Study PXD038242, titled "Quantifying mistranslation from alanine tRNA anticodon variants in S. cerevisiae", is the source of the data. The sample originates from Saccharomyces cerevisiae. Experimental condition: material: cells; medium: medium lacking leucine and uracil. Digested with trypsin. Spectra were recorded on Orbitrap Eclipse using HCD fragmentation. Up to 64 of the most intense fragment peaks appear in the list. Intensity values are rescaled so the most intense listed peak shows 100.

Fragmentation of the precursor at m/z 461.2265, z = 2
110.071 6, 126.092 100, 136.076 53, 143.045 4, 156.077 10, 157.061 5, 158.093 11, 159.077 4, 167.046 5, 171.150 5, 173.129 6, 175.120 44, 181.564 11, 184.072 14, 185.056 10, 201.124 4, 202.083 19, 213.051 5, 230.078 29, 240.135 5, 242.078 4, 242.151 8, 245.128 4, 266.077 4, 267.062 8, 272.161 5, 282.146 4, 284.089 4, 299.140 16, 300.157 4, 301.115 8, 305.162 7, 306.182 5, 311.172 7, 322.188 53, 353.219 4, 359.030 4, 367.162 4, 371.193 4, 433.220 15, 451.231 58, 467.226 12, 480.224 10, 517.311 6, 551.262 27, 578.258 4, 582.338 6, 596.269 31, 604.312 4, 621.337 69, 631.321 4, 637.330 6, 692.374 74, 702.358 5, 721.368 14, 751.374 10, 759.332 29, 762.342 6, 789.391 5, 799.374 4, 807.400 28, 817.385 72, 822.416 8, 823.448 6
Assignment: NDAK(ac)EFR
ID confidence: 99%
Modifications: acetylation on K4 | Chemical formula: C39H60N12O14 | Calculated mass: 920.4352 Da | Mass error: +3.5 ppm | Matched intensity: 55% | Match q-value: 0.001 | From protein: Ribosome biogenesis protein RLP24 (RLP24, Q07915) | Position in protein: 24-30 | Organism: Saccharomyces cerevisiae
Labelled peaks: immonium K(ac)-17 (126.092) | y1-17 (158.093) | y1 (175.120) | a2 (202.083) | b2-17 (213.051) | b2 (230.078) | int. AK(ac) (242.151) | int. K(ac)E-28 (272.161) | int. K(ac)E-18 (282.146) | b3-17 (284.089) | int. K(ac)E (300.157) | b3 (301.115) | y2-17 (305.162) | y4^2+ (311.172) | y2 (322.188) | int. AK(ac)E (371.193) | y3-18 (433.220) | y3 (451.231) | y4-17 (604.312) | y4 (621.337) | y5 (692.374) | y6-18 (789.391) | y6 (807.400)